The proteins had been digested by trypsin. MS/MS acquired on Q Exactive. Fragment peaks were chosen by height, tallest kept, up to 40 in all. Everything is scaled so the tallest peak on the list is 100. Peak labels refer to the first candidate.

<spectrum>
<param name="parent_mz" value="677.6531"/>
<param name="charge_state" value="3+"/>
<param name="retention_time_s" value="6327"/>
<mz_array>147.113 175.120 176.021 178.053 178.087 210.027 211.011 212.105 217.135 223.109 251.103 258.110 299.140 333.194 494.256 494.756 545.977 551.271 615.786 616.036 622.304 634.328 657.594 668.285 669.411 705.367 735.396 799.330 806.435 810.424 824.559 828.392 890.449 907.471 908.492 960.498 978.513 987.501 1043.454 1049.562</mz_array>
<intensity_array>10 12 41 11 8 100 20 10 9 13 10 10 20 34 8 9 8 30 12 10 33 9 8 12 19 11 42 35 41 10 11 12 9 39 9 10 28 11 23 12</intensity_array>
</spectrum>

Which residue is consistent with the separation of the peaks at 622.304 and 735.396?
A gap of 113.092 fits leucine or isoleucine (L/I), residue mass 113.084.

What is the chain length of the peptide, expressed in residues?
19 residues long.

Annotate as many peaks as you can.
147.113 y1 | 223.109 a2 | 251.103 b2 | 258.110 int EQ | 333.194 y2 | 551.271 y4 | 622.304 y5 | 735.396 y6 | 806.435 y7 | 890.449 y8-NH3 | 907.471 y8 | 960.498 y9-H2O | 978.513 y9 | 1049.562 y10

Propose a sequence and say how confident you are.
YSTSATNEQAATAIASMWK
Assignment confidence: 0.99

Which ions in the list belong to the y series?
y1, y2, y4, y5, y6, y7, y8, y9 and y10.

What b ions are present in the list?
b2.

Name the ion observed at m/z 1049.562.
At m/z 1049.562 the ion is y10, which denotes the last 10 residues (AATAIASMWK), charge 1+.

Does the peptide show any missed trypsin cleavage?
None were missed.